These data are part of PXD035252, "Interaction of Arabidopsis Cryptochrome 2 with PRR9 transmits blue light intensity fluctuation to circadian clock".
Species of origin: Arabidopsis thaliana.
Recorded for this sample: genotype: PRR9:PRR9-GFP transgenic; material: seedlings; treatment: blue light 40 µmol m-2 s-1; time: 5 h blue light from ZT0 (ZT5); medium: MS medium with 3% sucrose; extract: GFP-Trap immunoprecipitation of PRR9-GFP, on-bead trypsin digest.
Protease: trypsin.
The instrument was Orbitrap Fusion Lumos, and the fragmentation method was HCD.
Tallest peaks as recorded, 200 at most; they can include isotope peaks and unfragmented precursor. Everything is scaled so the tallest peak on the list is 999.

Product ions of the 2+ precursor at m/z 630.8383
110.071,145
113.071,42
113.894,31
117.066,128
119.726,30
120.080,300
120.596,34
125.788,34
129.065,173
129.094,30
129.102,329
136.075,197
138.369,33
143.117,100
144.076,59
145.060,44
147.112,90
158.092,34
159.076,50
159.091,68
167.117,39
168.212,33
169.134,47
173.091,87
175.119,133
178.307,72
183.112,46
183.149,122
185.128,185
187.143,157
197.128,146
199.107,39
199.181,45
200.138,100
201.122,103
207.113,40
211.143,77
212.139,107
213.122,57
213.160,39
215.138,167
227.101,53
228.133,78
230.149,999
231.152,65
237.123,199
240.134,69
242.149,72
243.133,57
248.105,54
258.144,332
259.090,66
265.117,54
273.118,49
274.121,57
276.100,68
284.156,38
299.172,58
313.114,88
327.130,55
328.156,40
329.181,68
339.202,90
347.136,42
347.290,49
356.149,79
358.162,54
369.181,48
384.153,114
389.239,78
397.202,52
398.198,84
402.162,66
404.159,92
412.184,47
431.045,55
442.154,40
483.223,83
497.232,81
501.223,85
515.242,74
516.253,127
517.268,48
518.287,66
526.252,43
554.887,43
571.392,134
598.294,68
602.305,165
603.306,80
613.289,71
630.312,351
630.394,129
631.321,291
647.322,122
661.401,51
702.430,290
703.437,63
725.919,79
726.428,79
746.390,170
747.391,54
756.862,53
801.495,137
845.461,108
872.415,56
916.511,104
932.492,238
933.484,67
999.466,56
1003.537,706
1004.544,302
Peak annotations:
| m/z | ion |
|---|---|
| 147.11 | y1 |
| 389.24 | y3 |
| 518.29 | y4 |
| 647.32 | y5 |
| 746.39 | y6 |
| 845.46 | y7 |
| 932.49 | y8 |
| 1003.54 | y9 |
| 145.06 | b1 |
| 258.14 | b2 |
| 329.18 | b3 |
| 129.10 | y1-H2O |
| 240.13 | b2-H2O |
| 398.20 | b4-H2O |
| 117.07 | a1 |
| 230.15 | a2 |
| 358.16 | int(VEE) |
| 231.15 | a2 iso1 |
| 747.39 | y6 iso1 |
| 1004.54 | y9 iso1 |
Candidate sequences:
1. (cam)-SLASVVEELEK	likely